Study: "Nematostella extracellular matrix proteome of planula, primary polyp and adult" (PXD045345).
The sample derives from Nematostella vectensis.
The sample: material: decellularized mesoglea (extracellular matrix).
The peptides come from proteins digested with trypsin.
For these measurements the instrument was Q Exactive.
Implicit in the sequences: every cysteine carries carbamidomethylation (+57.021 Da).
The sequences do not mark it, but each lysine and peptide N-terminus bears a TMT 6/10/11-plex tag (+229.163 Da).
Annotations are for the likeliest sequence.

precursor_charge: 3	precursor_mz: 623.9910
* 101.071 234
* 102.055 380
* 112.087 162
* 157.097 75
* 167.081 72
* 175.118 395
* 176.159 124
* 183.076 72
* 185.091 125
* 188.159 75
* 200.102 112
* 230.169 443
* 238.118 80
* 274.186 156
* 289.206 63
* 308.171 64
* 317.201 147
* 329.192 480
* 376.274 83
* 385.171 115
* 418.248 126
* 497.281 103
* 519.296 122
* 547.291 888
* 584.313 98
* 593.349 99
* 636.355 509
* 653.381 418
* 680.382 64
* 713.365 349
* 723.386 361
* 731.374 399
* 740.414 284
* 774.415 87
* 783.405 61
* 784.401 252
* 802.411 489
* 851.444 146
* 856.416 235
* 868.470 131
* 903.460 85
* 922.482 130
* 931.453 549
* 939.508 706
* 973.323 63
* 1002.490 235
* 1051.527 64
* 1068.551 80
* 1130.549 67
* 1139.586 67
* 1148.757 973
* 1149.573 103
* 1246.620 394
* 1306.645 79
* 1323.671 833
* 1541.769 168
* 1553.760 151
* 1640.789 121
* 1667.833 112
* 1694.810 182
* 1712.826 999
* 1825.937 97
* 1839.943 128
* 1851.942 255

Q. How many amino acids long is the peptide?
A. 16 amino acid residues.

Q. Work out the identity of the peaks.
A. 175.12 -> y(1) +R, 329.19 -> y(3) +PG, 653.38 -> y(6) +PAR, 740.41 -> y(7) +S, 868.47 -> y(8) +Q, 939.51 -> y(9) +A, 1068.55 -> y(10) +E, 1139.59 -> y(11) +A, 1323.67 -> y(13) +PS, 1553.76 -> y(15) +TE, 317.20 -> b(1) +S, 418.25 -> b(2) +T, 547.29 -> b(3) +E, 731.37 -> b(5) +PS, 802.41 -> b(6) +A, 931.45 -> b(7) +E, 1002.49 -> b(8) +A, 1130.55 -> b(9) +Q, 1541.77 -> b(13), 636.36 -> y(6)-NH3, 723.39 -> y(7)-NH3, 851.44 -> y(8)-NH3, 922.48 -> y(9)-NH3, 1051.53 -> y(10)-NH3, 1306.65 -> y(13)-NH3, 713.37 -> b(5)-H2O, 784.40 -> b(6)-H2O, 289.21 -> a(1), 519.30 -> a(3), 774.42 -> a(6), 903.46 -> a(7), 157.10 -> int PS-CO, 167.08 -> int PS-H2O, 185.09 -> int PS, 200.10 -> int AQ, 385.17 -> int EPSA, 101.07 -> immonium Q, 102.06 -> immonium E, 112.09 -> immonium R-NH3, 230.17 -> intact tag

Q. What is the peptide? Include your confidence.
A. STEPSAEAQSPARPGR
Estimated confidence: high

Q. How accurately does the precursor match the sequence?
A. The calculated m/z comes out at 623.9921, for an error of -1.7 ppm.

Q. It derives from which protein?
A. Uncharacterized protein (NEMVEDRAFT_v1g248025, A7SXZ3), residues 145 to 160.